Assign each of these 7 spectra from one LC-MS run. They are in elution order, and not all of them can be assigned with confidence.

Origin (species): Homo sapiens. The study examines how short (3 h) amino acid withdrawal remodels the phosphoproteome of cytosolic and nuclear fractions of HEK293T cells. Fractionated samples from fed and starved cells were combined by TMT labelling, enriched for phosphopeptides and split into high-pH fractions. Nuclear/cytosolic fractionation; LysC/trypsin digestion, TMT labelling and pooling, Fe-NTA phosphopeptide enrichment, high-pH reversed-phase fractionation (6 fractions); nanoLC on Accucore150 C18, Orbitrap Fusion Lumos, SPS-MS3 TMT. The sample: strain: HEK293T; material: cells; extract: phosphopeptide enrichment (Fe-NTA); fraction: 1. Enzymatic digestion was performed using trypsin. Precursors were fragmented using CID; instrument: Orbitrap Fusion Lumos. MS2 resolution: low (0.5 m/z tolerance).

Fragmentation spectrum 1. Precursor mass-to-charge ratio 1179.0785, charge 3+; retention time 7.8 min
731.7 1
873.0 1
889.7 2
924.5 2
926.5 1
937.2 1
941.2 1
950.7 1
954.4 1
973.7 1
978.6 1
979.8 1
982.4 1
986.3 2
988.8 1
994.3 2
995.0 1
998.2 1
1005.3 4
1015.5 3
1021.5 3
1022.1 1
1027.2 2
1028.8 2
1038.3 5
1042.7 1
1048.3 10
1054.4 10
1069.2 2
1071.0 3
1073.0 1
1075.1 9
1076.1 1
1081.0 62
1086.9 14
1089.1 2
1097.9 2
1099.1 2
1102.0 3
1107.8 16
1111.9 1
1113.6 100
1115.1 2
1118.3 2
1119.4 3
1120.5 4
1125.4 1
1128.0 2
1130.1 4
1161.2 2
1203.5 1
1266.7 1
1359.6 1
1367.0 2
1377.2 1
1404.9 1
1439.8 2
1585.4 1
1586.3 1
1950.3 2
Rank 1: (tmt)-AC(cam)GS(ph)GGRC(cam)AAFGVC(cam)C(cam)NDES(ph)C(cam)VT(ph)EPEC(cam)R (confidence 35%)
Annotated peaks: 1038.3 -> y15 2+; 1071.0 -> b18-H3PO4 2+

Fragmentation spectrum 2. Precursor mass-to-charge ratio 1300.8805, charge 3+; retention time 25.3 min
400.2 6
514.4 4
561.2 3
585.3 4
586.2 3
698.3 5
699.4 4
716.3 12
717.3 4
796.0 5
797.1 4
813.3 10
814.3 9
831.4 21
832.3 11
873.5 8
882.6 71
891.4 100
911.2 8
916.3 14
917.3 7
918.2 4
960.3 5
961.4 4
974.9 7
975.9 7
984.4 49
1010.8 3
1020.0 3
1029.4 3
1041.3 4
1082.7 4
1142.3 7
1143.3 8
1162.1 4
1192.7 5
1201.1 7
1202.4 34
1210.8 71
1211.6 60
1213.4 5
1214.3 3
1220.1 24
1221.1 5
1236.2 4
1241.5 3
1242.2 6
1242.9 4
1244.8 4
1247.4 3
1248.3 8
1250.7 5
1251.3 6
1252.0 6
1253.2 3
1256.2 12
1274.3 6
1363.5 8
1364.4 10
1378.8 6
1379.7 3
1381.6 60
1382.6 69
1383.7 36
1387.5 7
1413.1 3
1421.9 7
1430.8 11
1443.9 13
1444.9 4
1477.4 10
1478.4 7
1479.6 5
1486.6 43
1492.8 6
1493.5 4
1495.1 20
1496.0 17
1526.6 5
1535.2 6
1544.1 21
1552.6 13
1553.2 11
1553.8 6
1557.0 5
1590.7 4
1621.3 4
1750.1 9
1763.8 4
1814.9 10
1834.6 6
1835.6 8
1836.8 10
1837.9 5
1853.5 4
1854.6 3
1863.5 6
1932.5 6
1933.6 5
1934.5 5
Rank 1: (tmt)-QRSDDES(ph)PSTSSGSSDADQRDPAAPEPEEQEER at M+2 (confidence 40%); (tmt)-QRSDDESPSTS(ph)SGSSDADQRDPAAPEPEEQEER at M+2 (confidence 10%); (tmt)-QRSDDESPSTSS(ph)GSSDADQRDPAAPEPEEQEER at M+2 (confidence 10%); (tmt)-QRSDDESPS(ph)TSSGSSDADQRDPAAPEPEEQEER at M+2 (confidence 5%)
Annotated peaks (best match): 891.4 -> y15 2+; 1210.8 -> b21-H3PO4 2+; 1381.6 -> y12; 984.4 -> y17 2+; 1202.4 -> b20 2+; 831.4 -> b5; 916.3 -> y7; 716.3 -> b4; 832.3 -> b5 isotope; 1364.4 -> y12-NH3; 813.3 -> b5-H2O or b13-H2O 2+; 1363.5 -> y12-H2O; 917.3 -> y7 isotope; 1834.6 -> b16-H3PO4; 960.3 -> b6; 698.3 -> b4-H2O; 514.4 -> b2; 717.3 -> b4 isotope; 1041.3 -> y18 2+; 1763.8 -> y15-NH3; 961.4 -> b6 isotope; 1010.8 -> b18-H3PO4 2+; 1029.4 -> b7-H3PO4; 561.2 -> y4

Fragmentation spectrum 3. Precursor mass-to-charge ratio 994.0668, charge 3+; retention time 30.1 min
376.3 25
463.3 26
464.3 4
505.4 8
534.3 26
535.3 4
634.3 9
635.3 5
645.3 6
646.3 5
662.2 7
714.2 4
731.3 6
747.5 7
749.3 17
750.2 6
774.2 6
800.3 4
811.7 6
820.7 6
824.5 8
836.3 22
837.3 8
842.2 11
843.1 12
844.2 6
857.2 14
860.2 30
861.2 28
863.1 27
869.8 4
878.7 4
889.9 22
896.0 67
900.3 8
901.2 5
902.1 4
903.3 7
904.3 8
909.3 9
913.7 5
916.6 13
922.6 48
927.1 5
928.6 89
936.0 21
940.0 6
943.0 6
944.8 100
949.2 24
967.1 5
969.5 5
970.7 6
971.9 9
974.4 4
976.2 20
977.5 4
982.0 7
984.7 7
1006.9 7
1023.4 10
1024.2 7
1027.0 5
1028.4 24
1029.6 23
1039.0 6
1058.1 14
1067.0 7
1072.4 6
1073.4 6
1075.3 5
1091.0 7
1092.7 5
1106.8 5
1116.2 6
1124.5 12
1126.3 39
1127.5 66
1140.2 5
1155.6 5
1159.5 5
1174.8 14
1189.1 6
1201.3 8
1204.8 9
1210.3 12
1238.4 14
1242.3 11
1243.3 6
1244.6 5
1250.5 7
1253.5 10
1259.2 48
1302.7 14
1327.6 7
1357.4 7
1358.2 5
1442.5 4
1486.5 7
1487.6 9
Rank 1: (tmt)-SQNSQES(ph)TADES(ph)EDDMSSQASK(tmt) at M+1 (confidence 65%); (tmt)-SQNSQEST(ph)ADES(ph)EDDMSSQASK(tmt) at M+1 (confidence 25%)
Species: Homo sapiens
Annotated peaks (best match): 896.0 -> y14-H2O 2+; 1259.2 -> b20 2+; 463.3 -> y2; 534.3 -> y3; 376.3 -> y1; 949.2 -> b14 2+; 836.3 -> y6; 749.3 -> y5; 1302.7 -> b21 2+; 843.1 -> b13-H3PO4 2+; 1242.3 -> b9; 1253.5 -> b21-H3PO4 2+; 1023.4 -> b16-H3PO4 2+; 837.3 -> y6 isotope; 900.3 -> b14-H3PO4 2+; 1067.0 -> b17-H3PO4 2+; 747.5 -> y11 2+; 1486.5 -> b11; 1006.9 -> b15 2+; 645.3 -> y4-NH3; 750.2 -> y5 isotope; 1039.0 -> y16 2+; 1243.3 -> b9 isotope; 1072.4 -> b16 2+; 535.3 -> y3 isotope; 464.3 -> y2 isotope

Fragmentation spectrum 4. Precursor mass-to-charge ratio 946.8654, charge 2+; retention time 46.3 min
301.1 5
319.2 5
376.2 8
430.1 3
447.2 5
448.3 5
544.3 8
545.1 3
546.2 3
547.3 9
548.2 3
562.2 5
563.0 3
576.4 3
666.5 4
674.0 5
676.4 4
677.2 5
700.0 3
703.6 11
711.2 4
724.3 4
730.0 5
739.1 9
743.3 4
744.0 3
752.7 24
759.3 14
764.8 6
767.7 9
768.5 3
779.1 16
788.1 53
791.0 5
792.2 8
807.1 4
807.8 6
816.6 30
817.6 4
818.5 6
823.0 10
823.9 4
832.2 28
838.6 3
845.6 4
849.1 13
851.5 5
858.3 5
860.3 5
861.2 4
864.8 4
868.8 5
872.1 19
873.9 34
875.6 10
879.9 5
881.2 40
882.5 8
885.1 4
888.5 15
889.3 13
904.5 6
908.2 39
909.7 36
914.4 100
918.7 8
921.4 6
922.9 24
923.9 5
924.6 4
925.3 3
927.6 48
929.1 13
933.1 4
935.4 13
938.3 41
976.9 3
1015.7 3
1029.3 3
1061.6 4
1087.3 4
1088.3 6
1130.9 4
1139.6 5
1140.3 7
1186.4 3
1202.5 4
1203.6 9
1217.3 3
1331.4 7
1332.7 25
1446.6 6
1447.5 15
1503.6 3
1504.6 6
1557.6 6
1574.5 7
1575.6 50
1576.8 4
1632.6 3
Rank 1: (tmt)-AFVEDS(ph)EDEDGAGEGG (confidence 90%)
Calculated mass: 1891.7200 Da
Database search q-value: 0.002
Species: Homo sapiens
Annotated peaks: 938.3 -> parent-H2O 2+; 935.4 -> y10; 547.3 -> b3; 544.3 -> y7-H2O; 1331.4 -> b9; 1446.6 -> b10; 562.2 -> y7; 319.2 -> y4; 447.2 -> y6; 676.4 -> b4; 1202.5 -> b8; 545.1 -> y7-H2O isotope; 1217.3 -> y12; 548.2 -> b3 isotope; 1503.6 -> b11

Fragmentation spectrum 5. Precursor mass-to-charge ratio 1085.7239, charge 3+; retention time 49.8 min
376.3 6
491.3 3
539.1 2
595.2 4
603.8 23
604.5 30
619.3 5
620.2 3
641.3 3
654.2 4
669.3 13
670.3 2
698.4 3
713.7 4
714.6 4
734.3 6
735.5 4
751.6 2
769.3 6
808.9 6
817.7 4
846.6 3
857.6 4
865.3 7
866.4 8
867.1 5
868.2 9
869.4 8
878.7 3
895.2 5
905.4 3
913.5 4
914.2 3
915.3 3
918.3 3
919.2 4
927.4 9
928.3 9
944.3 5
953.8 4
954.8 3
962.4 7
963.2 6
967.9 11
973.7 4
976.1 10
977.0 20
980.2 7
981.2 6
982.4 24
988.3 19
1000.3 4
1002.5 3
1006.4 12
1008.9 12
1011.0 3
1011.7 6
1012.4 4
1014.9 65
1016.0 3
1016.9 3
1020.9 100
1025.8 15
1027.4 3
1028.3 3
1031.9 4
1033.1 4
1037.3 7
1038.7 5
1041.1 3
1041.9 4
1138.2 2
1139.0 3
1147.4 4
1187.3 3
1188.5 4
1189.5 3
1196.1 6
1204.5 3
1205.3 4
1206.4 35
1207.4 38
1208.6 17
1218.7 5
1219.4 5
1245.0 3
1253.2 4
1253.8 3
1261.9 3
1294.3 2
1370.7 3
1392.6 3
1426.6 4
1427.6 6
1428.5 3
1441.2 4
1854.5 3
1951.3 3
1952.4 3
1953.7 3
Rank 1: (tmt)-GHDDDVS(ph)S(ph)TS(ph)EDDGYPEDMDQDK(tmt) (confidence 65%); (tmt)-GHDDDVS(ph)ST(ph)S(ph)EDDGYPEDMDQDK(tmt) (confidence 15%); (tmt)-GHDDDVSS(ph)T(ph)S(ph)EDDGYPEDMDQDK(tmt) (confidence 10%); (tmt)-GHDDDVS(ph)S(ph)T(ph)SEDDGYPEDMDQDK(tmt) (confidence 10%)
Species: Homo sapiens
Annotated peaks (best match): 1206.4 -> y8; 977.0 -> y14 2+; 967.9 -> y14-H2O 2+; 976.1 -> b15-H3PO4 2+; 928.3 -> y14-H3PO4 2+; 868.2 -> b6; 866.4 -> b13-H3PO4 2+; 865.3 -> y5; 962.4 -> y6-H2O; 980.2 -> y6; 734.3 -> y4; 769.3 -> b5; 376.3 -> y1; 808.9 -> b12-H3PO4 2+; 619.3 -> y3; 1426.6 -> y10; 857.6 -> b12 2+; 1205.3 -> b9-H3PO4; 1188.5 -> y8-H2O; 654.2 -> b4; 491.3 -> y2; 1027.4 -> y15 2+; 915.3 -> b13 2+; 1189.5 -> y8-H2O isotope; 539.1 -> b3; 1138.2 -> b17 2+

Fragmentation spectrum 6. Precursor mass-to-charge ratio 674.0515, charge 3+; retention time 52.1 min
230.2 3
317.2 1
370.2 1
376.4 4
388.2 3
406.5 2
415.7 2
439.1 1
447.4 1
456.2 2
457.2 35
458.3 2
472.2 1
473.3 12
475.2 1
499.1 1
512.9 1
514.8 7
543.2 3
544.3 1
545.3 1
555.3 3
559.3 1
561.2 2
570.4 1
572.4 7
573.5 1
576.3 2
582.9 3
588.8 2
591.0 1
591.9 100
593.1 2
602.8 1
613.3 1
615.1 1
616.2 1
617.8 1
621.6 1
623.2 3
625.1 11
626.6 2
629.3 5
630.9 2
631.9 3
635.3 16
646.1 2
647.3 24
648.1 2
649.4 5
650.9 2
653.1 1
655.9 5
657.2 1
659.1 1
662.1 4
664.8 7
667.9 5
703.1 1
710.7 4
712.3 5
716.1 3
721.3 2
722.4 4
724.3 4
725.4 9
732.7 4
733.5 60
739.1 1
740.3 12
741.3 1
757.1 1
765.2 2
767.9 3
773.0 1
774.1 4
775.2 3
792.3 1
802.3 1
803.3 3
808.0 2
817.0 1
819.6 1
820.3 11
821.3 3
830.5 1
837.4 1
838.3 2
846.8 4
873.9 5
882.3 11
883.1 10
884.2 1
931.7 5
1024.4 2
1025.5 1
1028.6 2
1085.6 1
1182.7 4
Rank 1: (tmt)-SAS(ph)PSVPGPTK(tmt)PK(tmt) (confidence 98%)
Calculated mass: 2019.1374 Da
Species: Homo sapiens
Annotated peaks: 591.9 -> y7 2+; 733.5 -> y10 2+; 457.2 -> b3-H3PO4 or y9 3+; 635.3 -> b4-NH3; 473.3 -> y2; 740.3 -> b6-H3PO4; 820.3 -> b6-H2O; 725.4 -> b11-H3PO4 2+; 931.7 -> y4; 774.1 -> b12-H3PO4 2+; 1182.7 -> y7; 376.4 -> y1; 767.9 -> y11-H3PO4 2+; 388.2 -> b2; 555.3 -> b3; 821.3 -> b6-H2O isotope; 838.3 -> b6; 741.3 -> b6-H3PO4 isotope

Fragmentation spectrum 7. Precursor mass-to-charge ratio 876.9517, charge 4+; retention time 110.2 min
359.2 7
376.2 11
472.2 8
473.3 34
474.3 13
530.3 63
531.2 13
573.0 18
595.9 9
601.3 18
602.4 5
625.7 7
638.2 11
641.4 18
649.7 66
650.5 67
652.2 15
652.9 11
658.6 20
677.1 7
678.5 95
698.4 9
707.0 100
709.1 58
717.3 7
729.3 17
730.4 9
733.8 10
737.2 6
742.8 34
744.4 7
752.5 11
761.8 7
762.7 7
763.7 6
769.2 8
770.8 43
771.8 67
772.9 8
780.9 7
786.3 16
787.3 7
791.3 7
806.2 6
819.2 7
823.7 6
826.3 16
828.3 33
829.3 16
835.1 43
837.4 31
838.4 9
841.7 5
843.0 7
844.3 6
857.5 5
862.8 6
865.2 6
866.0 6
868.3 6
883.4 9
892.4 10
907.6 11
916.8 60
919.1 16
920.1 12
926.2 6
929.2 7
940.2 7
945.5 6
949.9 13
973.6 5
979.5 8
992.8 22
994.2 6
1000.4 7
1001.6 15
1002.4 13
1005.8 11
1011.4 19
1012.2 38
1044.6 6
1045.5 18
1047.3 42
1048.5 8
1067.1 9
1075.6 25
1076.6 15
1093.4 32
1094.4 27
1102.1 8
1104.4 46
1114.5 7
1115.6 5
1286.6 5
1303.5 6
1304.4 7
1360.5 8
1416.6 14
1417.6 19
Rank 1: (tmt)-ELEQVC(triox)NPIISGLYQGAGGPGPGGFGAQGPK(tmt) (confidence 85%)
Calculated mass: 3503.7761 Da
Species: Homo sapiens
Annotated peaks: 707.0 -> y14 2+; 678.5 -> y13 2+; 649.7 -> y12 2+; 530.3 -> y3; 916.8 -> y18 2+; 1104.4 -> b19 2+; 835.1 -> y17 2+; 770.8 -> y16 2+; 1047.3 -> y9 or b17 2+; 473.3 -> y2; 742.8 -> y15 2+; 828.3 -> b5; 1093.4 -> b7; 1094.4 -> b7 isotope; 1075.6 -> b18 2+; 658.6 -> y4; 1011.4 -> b16 2+; 601.3 -> b3; 641.4 -> y4-NH3; 1045.5 -> y21 2+; 729.3 -> y5 or b4; 829.3 -> b5 isotope; 786.3 -> y6; 1001.6 -> y20 2+; 1416.6 -> b10; 531.2 -> y3 isotope; 474.3 -> y2 isotope; 376.2 -> y1; 472.2 -> b2; 1102.1 -> y22 2+; 979.5 -> b6; 787.3 -> y6 isotope; 1303.5 -> b9; 602.4 -> b3 isotope